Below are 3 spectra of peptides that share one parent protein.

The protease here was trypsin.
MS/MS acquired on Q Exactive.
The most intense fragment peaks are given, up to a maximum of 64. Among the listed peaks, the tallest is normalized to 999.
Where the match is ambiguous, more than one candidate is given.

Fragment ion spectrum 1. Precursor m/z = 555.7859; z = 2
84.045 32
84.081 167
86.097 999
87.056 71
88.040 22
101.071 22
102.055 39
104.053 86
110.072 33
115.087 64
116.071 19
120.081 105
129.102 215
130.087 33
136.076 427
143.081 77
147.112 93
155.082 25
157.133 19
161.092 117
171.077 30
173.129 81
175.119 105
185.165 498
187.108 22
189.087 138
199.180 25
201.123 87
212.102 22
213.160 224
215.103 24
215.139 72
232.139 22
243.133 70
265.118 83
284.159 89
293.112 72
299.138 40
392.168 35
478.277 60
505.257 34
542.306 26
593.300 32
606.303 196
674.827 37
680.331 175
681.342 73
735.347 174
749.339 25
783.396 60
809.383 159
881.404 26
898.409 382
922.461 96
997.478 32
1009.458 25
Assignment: LVYETLC(+57.02)GR (99%)
Marked peaks:
imm(L/I) 86.097
a2 185.165
imm(Y) 136.076
y7 898.409
b2 213.160
b5 606.303
y6 735.347
y1 175.119
YE-28 internal 265.118
YE internal 293.112
TL internal 215.139
imm(E) 102.055
y3 392.168
b4 505.257
y8 997.478
imm(E-18) 84.045
y2 232.139
Likely co-fragmented peptide: TSLESDGVFR [z=2] - b2 189.087, y4 478.277, y5 593.300, y6 680.331, y8 922.461

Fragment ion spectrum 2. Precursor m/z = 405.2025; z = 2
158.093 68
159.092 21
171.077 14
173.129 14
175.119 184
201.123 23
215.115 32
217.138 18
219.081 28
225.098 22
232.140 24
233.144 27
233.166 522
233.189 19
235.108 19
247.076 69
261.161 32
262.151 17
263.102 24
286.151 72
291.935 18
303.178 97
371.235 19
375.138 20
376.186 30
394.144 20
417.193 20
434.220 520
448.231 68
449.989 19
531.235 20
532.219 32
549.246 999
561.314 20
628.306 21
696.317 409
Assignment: LFDMAGR (99%)
Marked peaks:
y5 549.246
a2 233.166
y4 434.220
y6 696.317
y1 175.119
y3 303.178
y3-17 286.151
DM internal 247.076
y1-17 158.093
y2-17 215.115
b2 261.161
y5-17 532.219
b3 376.186
DM-28 internal 219.081
FD internal 263.102
y2 232.140
y4-17 417.193
y5-18 531.235
FDM internal 394.144
FD-28 internal 235.108

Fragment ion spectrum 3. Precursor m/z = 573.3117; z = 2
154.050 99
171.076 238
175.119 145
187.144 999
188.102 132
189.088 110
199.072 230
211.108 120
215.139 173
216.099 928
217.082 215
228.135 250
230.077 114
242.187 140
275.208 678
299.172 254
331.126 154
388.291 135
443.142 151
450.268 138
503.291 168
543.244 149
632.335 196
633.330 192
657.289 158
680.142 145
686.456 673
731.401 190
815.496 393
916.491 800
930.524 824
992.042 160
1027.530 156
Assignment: TNDEINAIKK (99%)
Marked peaks:
b2 216.099
y8 930.524
y2 275.208
y6 686.456
y7 815.496
INA internal 299.172
IN internal 228.135
b2-17 199.072
y9-17 1027.530
b3 331.126
b4-17 443.142
IK internal 242.187
y3 388.291
a2 188.102
ND internal 230.077

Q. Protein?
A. Ca2+-dependent membrane-binding protein annexin (THAPSDRAFT_268316, B8BV10, Thalassiosira pseudonana).

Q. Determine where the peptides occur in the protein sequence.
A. LVYETLCGR (113-121), TNDEINAIKK (122-131), LFDMAGR (184-190).

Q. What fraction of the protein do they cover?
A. The peptides cover 26 of the 323 residues, i.e. 8%.